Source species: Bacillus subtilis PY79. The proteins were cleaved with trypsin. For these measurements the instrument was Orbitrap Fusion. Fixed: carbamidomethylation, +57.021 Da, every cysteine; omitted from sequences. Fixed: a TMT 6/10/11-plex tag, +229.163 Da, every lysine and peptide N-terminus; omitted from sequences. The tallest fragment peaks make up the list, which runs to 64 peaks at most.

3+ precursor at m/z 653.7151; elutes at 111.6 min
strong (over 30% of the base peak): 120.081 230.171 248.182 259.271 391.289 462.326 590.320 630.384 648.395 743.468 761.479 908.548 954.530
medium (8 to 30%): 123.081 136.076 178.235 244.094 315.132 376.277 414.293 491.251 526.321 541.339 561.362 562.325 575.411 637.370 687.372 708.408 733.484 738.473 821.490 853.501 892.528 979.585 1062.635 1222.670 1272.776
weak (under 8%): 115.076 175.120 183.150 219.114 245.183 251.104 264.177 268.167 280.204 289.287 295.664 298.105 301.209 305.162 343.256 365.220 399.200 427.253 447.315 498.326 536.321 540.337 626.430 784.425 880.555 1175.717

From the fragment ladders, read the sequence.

Taking the precursor at m/z 653.7151 with its charge of 3+, we get a neutral mass of 1958.123 Da.

y series (read from the C-terminus; start 19.018, water plus a proton):
y1 175.120: +156.102 = R
y(n) 536.321: +361.201 = a stretch that the mass alone does not identify
y(n) 637.370: +101.049 = T
y(n) 708.408: +71.038 = A
y(n) 821.490: +113.082 = L/I
y(n) 892.528: +71.038 = A
y(n) 1062.635: +170.107 = a gap that fits A + V, or G + L/I (order open)
y(n) 1175.717: +113.082 = L/I
y(n) 1272.776: +97.059 = P
The whole peptide (MH+) lies 686.35 above the last y ion, matching a stretch that the mass alone does not identify

b ladder (N-terminus first), start = proton (1.007):
b(n) 491.251: +490.244 = a gap that fits C(+57.02) + T, or M(+15.99) + N, after taking off the terminal +229.16 (order open)
b(n) 590.320: +99.069 = V
b(n) 687.372: +97.052 = P
b(n) 784.425: +97.053 = P
b(n) 954.530: +170.105 = a gap that fits A + V, or G + L/I (order open)

From b 954.530, y 1062.635 and the neutral mass: 57.03 = G
From b 954.530, y 892.528 and the neutral mass: 113.08 = L/I

So far the sequence reads [490.244 Da]VPPLGLALAT[361.201 Da]R, with masses in place of the unread parts. Leu and Ile weigh the same, so both are written L.

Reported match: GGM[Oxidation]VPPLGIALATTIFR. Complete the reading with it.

The gap of 490.244 is [TMT6plex]-GGM[Oxidation], calculated 490.241.
The gap of 361.201 is TIF, calculated 361.200.
The whole peptide comes to 1958.123 Da, against 1958.123 measured.

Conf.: 99%
Peak annotations:
ion	m/z
imm(F)	120.081
y1	175.120
whole tag	230.171
int PLG	268.167
y2-NH3	305.162
int PPLG	365.220
b3-CH4SO	427.253
b3	491.251
b4-CH4SO	526.321
y4	536.321
a4	562.325
b4	590.320
y5	637.370
b5	687.372
y6	708.408
b6	784.425
y7	821.490
y8	892.528
b8	954.530
y10	1062.635
y11	1175.717
y12	1272.776